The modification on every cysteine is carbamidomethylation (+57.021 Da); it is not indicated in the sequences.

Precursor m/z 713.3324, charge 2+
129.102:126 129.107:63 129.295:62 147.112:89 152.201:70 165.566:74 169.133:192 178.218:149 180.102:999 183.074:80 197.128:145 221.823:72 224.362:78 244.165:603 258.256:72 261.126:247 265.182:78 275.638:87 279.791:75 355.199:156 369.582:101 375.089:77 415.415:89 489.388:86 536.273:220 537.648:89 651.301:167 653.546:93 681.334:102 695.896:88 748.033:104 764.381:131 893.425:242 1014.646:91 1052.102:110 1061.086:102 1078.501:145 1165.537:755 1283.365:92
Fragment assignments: 129.102 y1-H2O, 147.112 y1, 197.128 b2-CH4SO, 244.165 y2, 261.126 b2, 355.199 y3-H2O, 536.273 y4, 651.301 y5, 681.334 prec-CH4SO++, 764.381 y6, 893.425 y7, 1078.501 y9, 1165.537 y10
Peptide: LM(+15.99)SGQEIDYEPK
Confidence: very high
Other candidates: none in contention
Molecular formula: C61H96N14O23S | Calculated monoisotopic mass: 1424.6493 Da | Source protein: Candidate alpha glycosidase Glycoside hydrolase family 13 (Fjoh_1208, A5FKN4) | Protein's organism: Flavobacterium johnsoniae | Precursor neutral mass: 1424.650 Da | Residues the ladder does not order: L1-M2, G4-Q5, Y9-E10

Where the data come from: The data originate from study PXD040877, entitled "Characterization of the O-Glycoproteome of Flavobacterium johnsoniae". The sample derives from Flavobacterium johnsoniae UW101. The peptides come from proteins digested with trypsin. Spectra were acquired on Orbitrap Fusion Lumos.